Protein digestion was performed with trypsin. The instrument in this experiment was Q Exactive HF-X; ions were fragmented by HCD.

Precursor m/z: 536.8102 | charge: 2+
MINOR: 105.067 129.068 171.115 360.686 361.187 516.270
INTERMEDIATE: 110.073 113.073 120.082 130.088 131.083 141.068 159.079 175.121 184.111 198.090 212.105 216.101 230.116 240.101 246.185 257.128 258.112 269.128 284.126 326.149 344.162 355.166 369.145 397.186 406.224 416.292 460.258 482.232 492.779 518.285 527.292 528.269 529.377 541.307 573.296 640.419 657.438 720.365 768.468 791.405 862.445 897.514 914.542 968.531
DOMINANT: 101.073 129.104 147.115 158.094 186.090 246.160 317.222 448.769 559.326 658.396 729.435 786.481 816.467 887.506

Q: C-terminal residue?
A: Lysine, K.

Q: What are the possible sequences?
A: ASQEQLVAVK
Confidence: 0.99

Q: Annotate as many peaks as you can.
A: 147.12 y1+ | 246.19 y2+ | 317.22 y3+ | 416.29 y4+ | 529.38 y5+ | 657.44 y6+ | 786.48 y7+ | 914.54 y8+ | 159.08 b2+ | 129.10 y1-H2O+ | 130.09 y1-NH3+ | 768.47 y7-H2O+ | 897.51 y8-NH3+ | 448.77 y8-H2O++ | 492.78 y9-NH3++ | 141.07 b2-H2O+ | 269.13 b3-H2O+ | 131.08 a2+ | 101.07 imm. Q
Looks chimeric with: NAASAVVVDAR [z=2] - 175.12 y1+ | 186.09 b2+ | 246.16 y2+ | 257.13 b3+ | 344.16 b4+ | 361.19 y3+ | 460.26 y4+ | 559.33 y5+ | 658.40 y6+ | 729.44 y7+ | 816.47 y8+ | 887.51 y9+